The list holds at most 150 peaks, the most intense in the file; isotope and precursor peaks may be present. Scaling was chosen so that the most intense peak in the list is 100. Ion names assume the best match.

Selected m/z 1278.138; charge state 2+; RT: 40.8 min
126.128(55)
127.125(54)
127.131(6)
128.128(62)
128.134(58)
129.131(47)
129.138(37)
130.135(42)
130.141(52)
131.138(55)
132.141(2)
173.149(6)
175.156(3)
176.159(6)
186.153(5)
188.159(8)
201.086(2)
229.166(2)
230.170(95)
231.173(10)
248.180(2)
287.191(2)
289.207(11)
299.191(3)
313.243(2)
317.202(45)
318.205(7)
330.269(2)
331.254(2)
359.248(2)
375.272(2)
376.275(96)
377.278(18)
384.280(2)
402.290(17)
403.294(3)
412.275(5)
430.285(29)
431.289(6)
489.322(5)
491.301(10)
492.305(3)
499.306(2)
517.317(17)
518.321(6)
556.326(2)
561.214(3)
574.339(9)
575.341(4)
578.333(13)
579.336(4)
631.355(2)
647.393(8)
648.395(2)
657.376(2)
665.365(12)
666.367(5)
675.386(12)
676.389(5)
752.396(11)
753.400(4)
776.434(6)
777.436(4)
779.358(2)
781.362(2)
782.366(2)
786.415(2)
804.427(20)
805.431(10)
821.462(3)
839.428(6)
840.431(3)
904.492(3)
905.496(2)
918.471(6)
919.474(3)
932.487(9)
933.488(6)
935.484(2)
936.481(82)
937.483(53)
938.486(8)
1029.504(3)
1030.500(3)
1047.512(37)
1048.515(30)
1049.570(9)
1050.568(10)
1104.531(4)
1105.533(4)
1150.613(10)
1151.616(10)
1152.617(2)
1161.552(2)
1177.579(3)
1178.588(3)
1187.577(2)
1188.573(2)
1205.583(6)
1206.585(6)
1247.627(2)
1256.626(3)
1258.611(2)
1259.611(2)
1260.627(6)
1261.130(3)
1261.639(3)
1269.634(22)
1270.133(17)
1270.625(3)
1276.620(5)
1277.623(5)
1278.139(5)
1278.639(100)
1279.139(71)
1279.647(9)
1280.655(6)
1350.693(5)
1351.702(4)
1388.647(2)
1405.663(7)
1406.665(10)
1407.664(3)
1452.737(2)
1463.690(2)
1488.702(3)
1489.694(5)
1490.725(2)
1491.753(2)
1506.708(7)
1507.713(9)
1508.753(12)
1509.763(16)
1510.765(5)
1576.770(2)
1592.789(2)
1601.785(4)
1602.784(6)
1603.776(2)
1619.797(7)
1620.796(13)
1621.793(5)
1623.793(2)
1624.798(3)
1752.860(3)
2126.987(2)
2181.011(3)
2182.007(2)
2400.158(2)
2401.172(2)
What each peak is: [(376.275, "y1+"), (491.301, "y2+"), (578.333, "y3+"), (665.365, "y4+"), (752.396, "y5+"), (839.428, "y6+"), (936.481, "y7+"), (1049.570, "y8+"), (1150.613, "y9+"), (1350.693, "y11+"), (1508.753, "y13+"), (1623.793, "y14+"), (317.202, "b1+"), (430.285, "b2+"), (517.317, "b3+"), (574.339, "b4+"), (675.386, "b5+"), (804.427, "b6+"), (932.487, "b7+"), (1047.512, "b8+"), (1104.531, "b9+"), (1205.583, "b10+"), (1405.663, "b12+"), (1506.708, "b13+"), (1619.797, "b14+"), (359.248, "y1-NH3+"), (918.471, "y7-H2O+"), (412.275, "b2-H2O+"), (499.306, "b3-H2O+"), (556.326, "b4-H2O+"), (657.376, "b5-H2O+"), (786.415, "b6-H2O+"), (1029.504, "b8-H2O+"), (1187.577, "b10-H2O+"), (1258.611, "b11-H2O+"), (1488.702, "b13-H2O+"), (1489.694, "b13-NH3+"), (1601.785, "b14-H2O+"), (289.207, "a1+"), (402.290, "a2+"), (489.322, "a3+"), (647.393, "a5+"), (776.434, "a6+"), (904.492, "a7+"), (1177.579, "a10+"), (1269.634, "prec-NH3++"), (1278.139, "prec++"), (201.086, "internal AE"), (561.214, "internal PSSSSD"), (230.170, "whole tag"), (126.128, "tag reporter"), (127.125, "tag reporter"), (127.131, "tag reporter"), (128.128, "tag reporter"), (128.134, "tag reporter"), (129.131, "tag reporter"), (129.138, "tag reporter"), (130.135, "tag reporter"), (130.141, "tag reporter"), (131.138, "tag reporter"), (132.141, "tag reporter M+1"), (231.173, "whole tag M+1"), (318.205, "b1+ M+1"), (377.278, "y1+ M+1"), (403.294, "a2+ M+1"), (431.289, "b2+ M+1"), (492.305, "y2+ M+1"), (518.321, "b3+ M+1"), (575.341, "b4+ M+1"), (579.336, "y3+ M+1"), (648.395, "a5+ M+1"), (666.367, "y4+ M+1"), (676.389, "b5+ M+1"), (753.400, "y5+ M+1"), (777.436, "a6+ M+1"), (805.431, "b6+ M+1"), (840.431, "y6+ M+1"), (905.496, "a7+ M+1"), (919.474, "y7-H2O+ M+1"), (933.488, "b7+ M+1"), (937.483, "y7+ M+1"), (938.486, "y7+ M+2"), (1030.500, "b8-H2O+ M+1"), (1048.515, "b8+ M+1"), (1050.568, "y8+ M+1"), (1105.533, "b9+ M+1"), (1151.616, "y9+ M+1"), (1152.617, "y9+ M+2"), (1178.588, "a10+ M+1"), (1188.573, "b10-H2O+ M+1"), (1206.585, "b10+ M+1"), (1259.611, "b11-H2O+ M+1"), (1270.133, "prec-NH3++ M+1"), (1270.625, "prec-NH3++ M+2"), (1351.702, "y11+ M+1"), (1406.665, "b12+ M+1"), (1407.664, "b12+ M+2"), (1507.713, "b13+ M+1"), (1509.763, "y13+ M+1"), (1510.765, "y13+ M+2"), (1602.784, "b14-H2O+ M+1"), (1603.776, "b14-H2O+ M+2"), (1620.796, "b14+ M+1"), (1621.793, "b14+ M+2"), (1624.798, "y14+ M+1")]
ID: [TMT6plex]-SISGTEQDGTAETLPSSSSDK[TMT6plex] - 99%
Mods: a TMT 6/10/11-plex tag on the N-terminus and a TMT 6/10/11-plex tag on K21; Molecular formula: C99[13C]8H177N25[15N]2O44; Share of listed intensity explained: 83%; Species: Mus musculus

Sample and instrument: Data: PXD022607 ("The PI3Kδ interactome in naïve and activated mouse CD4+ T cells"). The sample was taken from Mus musculus. Affinity purification of biotin-tagged PI3K p110δ from primary mouse CD4+ T cells, compared with control purifications from BirA-only mice, identifies the p110δ interactome. Purifications from unstimulated and TCR-stimulated cells were compared, and the interactome of naïve CD4+ T cells was compared with that of IL-2-expanded T cell blasts. Three independent experiments were TMT10plex-labelled and pooled. Sample conditions: material: CD4+ T cell blasts; extract: streptavidin affinity purification; mixed: p110δ-AviTag vs control pull-down, unstimulated vs TCR-stimulated. Digestion enzyme: trypsin. Precursors were fragmented using HCD; instrument: Q Exactive Plus.